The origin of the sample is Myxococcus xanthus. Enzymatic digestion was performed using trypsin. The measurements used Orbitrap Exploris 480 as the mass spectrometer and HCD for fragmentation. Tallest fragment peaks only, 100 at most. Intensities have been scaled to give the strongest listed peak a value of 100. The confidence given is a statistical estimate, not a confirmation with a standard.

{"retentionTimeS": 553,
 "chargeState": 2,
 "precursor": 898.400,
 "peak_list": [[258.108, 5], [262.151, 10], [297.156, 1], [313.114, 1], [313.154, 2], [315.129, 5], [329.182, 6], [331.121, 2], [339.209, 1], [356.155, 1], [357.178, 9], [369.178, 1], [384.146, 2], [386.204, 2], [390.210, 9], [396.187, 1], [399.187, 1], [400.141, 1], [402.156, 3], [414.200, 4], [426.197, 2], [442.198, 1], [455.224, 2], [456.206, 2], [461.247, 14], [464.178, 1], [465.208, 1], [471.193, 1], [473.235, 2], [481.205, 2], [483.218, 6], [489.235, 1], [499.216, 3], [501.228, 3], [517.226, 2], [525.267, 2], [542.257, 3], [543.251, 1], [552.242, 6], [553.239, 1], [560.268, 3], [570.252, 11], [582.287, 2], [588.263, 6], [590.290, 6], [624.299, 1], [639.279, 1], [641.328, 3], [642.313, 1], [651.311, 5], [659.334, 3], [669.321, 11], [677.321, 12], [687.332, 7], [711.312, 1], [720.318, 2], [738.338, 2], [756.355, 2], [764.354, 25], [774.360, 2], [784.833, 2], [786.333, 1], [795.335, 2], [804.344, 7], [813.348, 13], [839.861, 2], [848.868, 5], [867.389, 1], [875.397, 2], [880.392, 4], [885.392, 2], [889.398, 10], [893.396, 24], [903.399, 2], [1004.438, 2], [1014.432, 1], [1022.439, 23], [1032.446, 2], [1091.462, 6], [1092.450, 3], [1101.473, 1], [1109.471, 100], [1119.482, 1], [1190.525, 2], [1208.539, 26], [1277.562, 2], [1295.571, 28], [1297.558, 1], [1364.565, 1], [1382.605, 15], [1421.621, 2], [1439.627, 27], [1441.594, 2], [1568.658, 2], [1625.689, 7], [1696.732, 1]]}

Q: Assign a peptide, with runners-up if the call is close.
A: {"VAGEGSSVSEESSEAQSR": 0.99}

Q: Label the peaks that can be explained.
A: 258.11 -> internal AGE; 262.15 -> y2; 315.13 -> internal AGEG; 329.18 -> a4; 357.18 -> b4; 386.20 -> a5; 390.21 -> y3; 396.19 -> b5-H2O; 414.20 -> b5; 461.25 -> y4; 473.24 -> a6; 483.22 -> b6-H2O; 501.23 -> b6; 560.27 -> a7; 570.25 -> b7-H2O; 588.26 -> b7; 590.29 -> y5; 639.28 -> y12-H2O(2+); 659.33 -> a8; 669.32 -> b8-H2O; 677.32 -> y6; 687.33 -> b8; 711.31 -> y14-H2O(2+); 720.32 -> y14(2+); 756.36 -> b9-H2O; 764.35 -> y7; 774.36 -> b9; 784.83 -> y15(2+); 804.34 -> y16-H2O(2+); 813.35 -> y16(2+); 839.86 -> y17-H2O(2+); 848.87 -> y17(2+); 885.39 -> b10-H2O; 889.40 -> prec-H2O(2+); 893.40 -> y8; 903.40 -> b10; 1004.44 -> y9-H2O; 1014.43 -> b11-H2O; 1022.44 -> y9; 1032.45 -> b11; 1091.46 -> y10-H2O; 1092.45 -> y10-NH3; 1101.47 -> b12-H2O; 1109.47 -> y10; 1119.48 -> b12; 1190.53 -> y11-H2O; 1208.54 -> y11; 1277.56 -> y12-H2O; 1295.57 -> y12; 1382.61 -> y13; 1421.62 -> y14-H2O; 1439.63 -> y14; 1568.66 -> y15; 1625.69 -> y16; 1696.73 -> y17

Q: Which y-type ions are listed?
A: y2, y3, y4, y5, y6, y7, y8, y9, y10, y11, y12, y13, y14, y15, y16 and y17.

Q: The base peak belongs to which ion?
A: m/z 1109.471 is identified as y10, representing the last 10 residues (SEESSEAQSR), charge 1+.